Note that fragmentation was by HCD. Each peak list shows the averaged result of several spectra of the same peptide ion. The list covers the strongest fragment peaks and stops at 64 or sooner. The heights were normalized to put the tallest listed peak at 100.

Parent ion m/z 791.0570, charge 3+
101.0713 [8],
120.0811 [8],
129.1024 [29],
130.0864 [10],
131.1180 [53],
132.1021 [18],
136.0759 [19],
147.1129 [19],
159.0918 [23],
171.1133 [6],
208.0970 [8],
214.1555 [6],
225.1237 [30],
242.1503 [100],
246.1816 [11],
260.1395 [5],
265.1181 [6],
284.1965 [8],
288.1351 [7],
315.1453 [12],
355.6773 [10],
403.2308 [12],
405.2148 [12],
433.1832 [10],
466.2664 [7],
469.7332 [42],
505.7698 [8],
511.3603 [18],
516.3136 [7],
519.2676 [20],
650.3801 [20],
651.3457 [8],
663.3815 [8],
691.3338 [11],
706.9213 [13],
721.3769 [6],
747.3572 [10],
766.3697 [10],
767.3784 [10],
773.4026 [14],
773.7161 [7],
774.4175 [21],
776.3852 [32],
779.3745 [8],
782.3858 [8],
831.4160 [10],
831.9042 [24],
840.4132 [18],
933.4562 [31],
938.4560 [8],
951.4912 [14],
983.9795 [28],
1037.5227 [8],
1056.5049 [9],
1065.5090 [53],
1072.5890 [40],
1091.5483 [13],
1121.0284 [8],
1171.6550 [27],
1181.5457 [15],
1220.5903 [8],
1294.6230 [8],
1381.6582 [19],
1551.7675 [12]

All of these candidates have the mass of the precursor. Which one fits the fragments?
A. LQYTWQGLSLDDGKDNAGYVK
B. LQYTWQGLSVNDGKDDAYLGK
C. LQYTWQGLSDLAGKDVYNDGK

Option A. Matches among the b and y ions: 18 for A, 12 for B and 14 for C.

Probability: 0.99
Peaks accounted for: immonium Q at 101.0713 | y(1)-H2O at 129.1024 | y(1)-NH3 at 130.0864 | immonium Y at 136.0759 | y(1) at 147.1129 | immonium W at 159.0918 | int(GL) at 171.1133 | a(2) at 214.1555 | b(2)-NH3 at 225.1237 | b(2) at 242.1503 | y(2) at 246.1816 | int(TW-CO) at 260.1395 | int(YT) at 265.1181 | int(TW) at 288.1351 | int(WQ) at 315.1453 | b(3) at 405.2148 | y(4) at 466.2664 | y(6) at 651.3457 | y(13)^2 at 691.3338 | y(7) at 766.3697 | y(15)-H2O^2 at 767.3784 | y(15)^2 at 776.3852 | y(16)-H2O^2 at 831.4160 | y(16)-NH3^2 at 831.9042 | y(16)^2 at 840.4132 | y(17)^2 at 933.4562 | y(9) at 951.4912 | y(18)^2 at 983.9795 | y(19)-H2O^2 at 1056.5049 | y(19)^2 at 1065.5090 | y(20)-NH3^2 at 1121.0284 | y(11) at 1181.5457 | y(12) at 1294.6230 | y(13) at 1381.6582 | y(15) at 1551.7675